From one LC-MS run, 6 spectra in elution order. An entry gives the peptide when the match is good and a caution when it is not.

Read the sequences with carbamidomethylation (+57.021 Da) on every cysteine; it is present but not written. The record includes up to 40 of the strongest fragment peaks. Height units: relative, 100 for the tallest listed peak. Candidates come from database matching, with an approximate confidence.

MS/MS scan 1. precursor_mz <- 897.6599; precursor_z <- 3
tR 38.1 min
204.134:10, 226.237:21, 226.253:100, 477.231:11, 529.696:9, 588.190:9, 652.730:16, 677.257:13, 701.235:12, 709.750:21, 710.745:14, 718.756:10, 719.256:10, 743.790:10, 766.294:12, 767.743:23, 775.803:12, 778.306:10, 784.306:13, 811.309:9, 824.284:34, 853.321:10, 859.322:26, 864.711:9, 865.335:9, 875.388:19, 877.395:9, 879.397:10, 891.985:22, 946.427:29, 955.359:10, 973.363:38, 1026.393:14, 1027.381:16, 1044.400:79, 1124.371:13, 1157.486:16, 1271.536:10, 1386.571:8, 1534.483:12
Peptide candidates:
1. M[+15.9949]DREETS[+79.9663]DNMDNIANTNS[+79.9663]GSEGK (fair, 65%)
2. M[+15.9949]DREETS[+79.9663]DNMDNIANT[+79.9663]NSGSEGK (speculative, 15%)
3. M[+15.9949]DREETS[+79.9663]DNMDNIANTNSGS[+79.9663]EGK (speculative, 5%)
4. other (speculative, 15%)
The fragments leave the site open.
Ion assignments for the first candidate: 204.13 (y2), 477.23 (y5), 677.26 (b5), 718.76 (b12-H3PO4++), 719.26 (b12-H3PO4++ iso1), 767.74 (b12++), 778.31 (b6), 824.28 (b13++), 859.32 (y8), 875.39 (y9-H3PO4), 891.99 (parent-NH3+++), 946.43 (y10-H3PO4), 955.36 (y9-H2O), 973.36 (y9), 1026.39 (y10-H2O), 1027.38 (y10-NH3), 1044.40 (y10), 1157.49 (y11), 1271.54 (y12), 1534.48 (b12)

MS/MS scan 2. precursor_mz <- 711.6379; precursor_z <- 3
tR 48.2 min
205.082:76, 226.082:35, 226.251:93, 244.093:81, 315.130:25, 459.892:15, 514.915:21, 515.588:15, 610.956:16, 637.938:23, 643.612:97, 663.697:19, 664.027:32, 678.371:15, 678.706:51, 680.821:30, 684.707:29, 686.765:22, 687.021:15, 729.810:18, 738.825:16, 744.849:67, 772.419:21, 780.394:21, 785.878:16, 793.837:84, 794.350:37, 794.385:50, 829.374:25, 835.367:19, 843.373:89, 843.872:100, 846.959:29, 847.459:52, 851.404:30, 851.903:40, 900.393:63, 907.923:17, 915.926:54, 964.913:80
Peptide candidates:
1. KMENLRPYSGS[+79.9663]DQVNEAD (tentative, 50%)
2. KMENLRPYS[+79.9663]GSDQVNEAD (speculative, 35%)
The fragments leave the site open.
Ion assignments for the first candidate: 205.08 (y2), 226.08 (EN-H2O internal), 244.09 (EN internal), 315.13 (NEA internal), 680.82 (b12-H3PO4++), 729.81 (b12++), 744.85 (b13-H3PO4++), 772.42 (b6), 793.84 (b13++), 794.39 (b14-H3PO4++), 843.37 (b14++), 843.87 (b14++ iso1), 851.40 (b15-H3PO4++), 851.90 (b15-H3PO4++ iso1), 900.39 (b15++), 915.93 (b16-H3PO4++), 964.91 (b16++)

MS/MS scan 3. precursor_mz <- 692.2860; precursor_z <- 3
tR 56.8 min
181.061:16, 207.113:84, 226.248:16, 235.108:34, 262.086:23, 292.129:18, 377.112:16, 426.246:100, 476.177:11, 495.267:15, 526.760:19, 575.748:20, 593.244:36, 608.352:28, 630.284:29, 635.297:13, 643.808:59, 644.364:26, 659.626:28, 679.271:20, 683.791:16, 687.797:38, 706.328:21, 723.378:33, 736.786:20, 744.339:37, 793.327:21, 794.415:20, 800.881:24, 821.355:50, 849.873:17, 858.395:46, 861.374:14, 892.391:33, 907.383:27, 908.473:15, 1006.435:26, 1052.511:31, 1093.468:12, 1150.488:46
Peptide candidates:
1. NM[+15.9949]DLLDS[+79.9663]QLSDDDGRER (tentative, 45%)
2. NM[+15.9949]DLLDSQLS[+79.9663]DDDGRER (tentative, 45%)
The fragments leave the site open.
Ion assignments for the first candidate: 262.09 (b2), 377.11 (b3), 630.28 (y11-H3PO4++), 659.63 (parent-H3PO4+++), 679.27 (y11++), 687.80 (y12-H3PO4++), 736.79 (y12++), 744.34 (y13-H3PO4++), 793.33 (y13++), 800.88 (y14-H3PO4++), 849.87 (y14++), 858.40 (y15-H3PO4++), 907.38 (y15++)

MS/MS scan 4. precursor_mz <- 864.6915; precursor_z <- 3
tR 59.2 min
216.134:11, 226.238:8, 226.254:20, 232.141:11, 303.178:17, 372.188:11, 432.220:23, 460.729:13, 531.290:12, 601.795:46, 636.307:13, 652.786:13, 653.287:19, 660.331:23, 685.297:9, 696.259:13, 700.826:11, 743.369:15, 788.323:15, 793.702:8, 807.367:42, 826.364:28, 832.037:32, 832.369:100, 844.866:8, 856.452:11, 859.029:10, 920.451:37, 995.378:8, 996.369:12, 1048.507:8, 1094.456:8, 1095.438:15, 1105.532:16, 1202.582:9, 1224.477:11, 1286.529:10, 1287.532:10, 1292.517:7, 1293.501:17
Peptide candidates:
1. SKSS[+79.9663]PENGQVES[+79.9663]PGQIM[+15.9949]EVEAGR (fair, 75%)
2. SKS[+79.9663]SPENGQVES[+79.9663]PGQIM[+15.9949]EVEAGR (speculative, 20%)
The fragments leave the site open.
Ion assignments for the first candidate: 216.13 (b2), 232.14 (y2), 303.18 (y3), 372.19 (b4-H3PO4), 432.22 (y4), 460.73 (y8++), 531.29 (y5), 601.80 (y11++), 636.31 (y12-H3PO4++), 660.33 (y6), 685.30 (y12++), 696.26 (b6), 700.83 (y13-H3PO4++), 743.37 (y7-CH4SO), 807.37 (y7), 832.04 (parent-H3PO4+++), 856.45 (y8-CH4SO), 920.45 (y8), 995.38 (b9), 1048.51 (y9), 1094.46 (b10), 1105.53 (y10), 1202.58 (y11), 1292.52 (b12-H3PO4)

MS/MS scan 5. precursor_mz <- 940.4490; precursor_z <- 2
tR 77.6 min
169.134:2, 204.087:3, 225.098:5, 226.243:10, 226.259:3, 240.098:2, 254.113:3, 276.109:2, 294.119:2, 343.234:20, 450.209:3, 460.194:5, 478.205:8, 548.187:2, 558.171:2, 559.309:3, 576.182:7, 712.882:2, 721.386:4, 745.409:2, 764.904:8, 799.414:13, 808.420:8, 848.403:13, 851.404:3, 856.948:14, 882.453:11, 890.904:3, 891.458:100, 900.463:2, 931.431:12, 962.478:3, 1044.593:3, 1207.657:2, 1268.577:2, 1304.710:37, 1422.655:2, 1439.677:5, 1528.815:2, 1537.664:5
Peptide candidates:
1. S[+79.9663]PSSHPYLSVSVTDPVK (firm, 98%)
Mods: phosphorylation on S1
Residues the ladder does not order: L8-V10, S11-V12, T13-D14, P15-K17
Ion assignments: 225.10 (SH internal), 254.11 (b3-H3PO4), 343.23 (y3), 478.21 (b5-H3PO4), 548.19 (a5), 558.17 (b5-H2O), 559.31 (y5), 576.18 (b5), 721.39 (y13++), 745.41 (y7), 764.90 (y14++), 799.41 (y15-H2O++), 808.42 (y15++), 851.40 (b8-H3PO4), 856.95 (y16++), 891.46 (parent-H3PO4++), 1044.59 (y10), 1207.66 (y11), 1304.71 (y12), 1439.68 (b14-H3PO4), 1537.66 (b14)

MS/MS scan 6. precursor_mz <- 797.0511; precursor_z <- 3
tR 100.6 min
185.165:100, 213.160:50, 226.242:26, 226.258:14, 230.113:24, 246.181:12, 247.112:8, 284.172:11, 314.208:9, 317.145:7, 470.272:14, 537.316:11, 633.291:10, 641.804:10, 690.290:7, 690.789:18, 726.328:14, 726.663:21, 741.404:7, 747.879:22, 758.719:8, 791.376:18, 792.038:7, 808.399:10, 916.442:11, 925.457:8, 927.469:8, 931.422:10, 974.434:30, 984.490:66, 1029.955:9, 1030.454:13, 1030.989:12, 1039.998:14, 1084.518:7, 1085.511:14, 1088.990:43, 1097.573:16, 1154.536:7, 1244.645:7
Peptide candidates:
1. VITQSFS[+79.9663]STNFLGEGGFGPVHK (tentative, 40%)
2. VITQSFSS[+79.9663]TNFLGEGGFGPVHK (speculative, 35%)
3. VITQSFSST[+79.9663]NFLGEGGFGPVHK (speculative, 10%)
4. other (speculative, 15%)
The fragments leave the site open.
Ion assignments for the first candidate: 185.17 (a2), 213.16 (b2), 230.11 (TQ internal), 284.17 (y2), 314.21 (b3), 317.15 (TQS internal), 537.32 (y5), 726.33 (y20+++), 726.66 (y20+++ iso1), 741.40 (y7), 791.38 (parent-NH3+++), 808.40 (y16-H3PO4++), 927.47 (y9), 974.43 (y18++), 984.49 (y10), 1029.96 (y19-NH3++), 1030.45 (y19-NH3++ iso1), 1040.00 (y20-H3PO4++), 1088.99 (y20++), 1097.57 (y11), 1244.65 (y12)

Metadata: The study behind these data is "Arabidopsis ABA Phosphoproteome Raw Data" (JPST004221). Sample from Arabidopsis thaliana. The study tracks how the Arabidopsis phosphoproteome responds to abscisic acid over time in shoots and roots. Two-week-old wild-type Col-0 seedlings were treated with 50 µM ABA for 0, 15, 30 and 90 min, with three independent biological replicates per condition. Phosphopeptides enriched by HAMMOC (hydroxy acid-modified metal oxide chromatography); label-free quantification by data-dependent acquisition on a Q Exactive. Conditions of this sample: strain: Col-0; genotype: wild type; material: root; treatment: abscisic acid (ABA); dose: 50 µM; time: 0 min; extract: phosphopeptide enrichment (HAMMOC). The protease here was trypsin. Peptides were fragmented with HCD and the spectra were recorded on Q Exactive.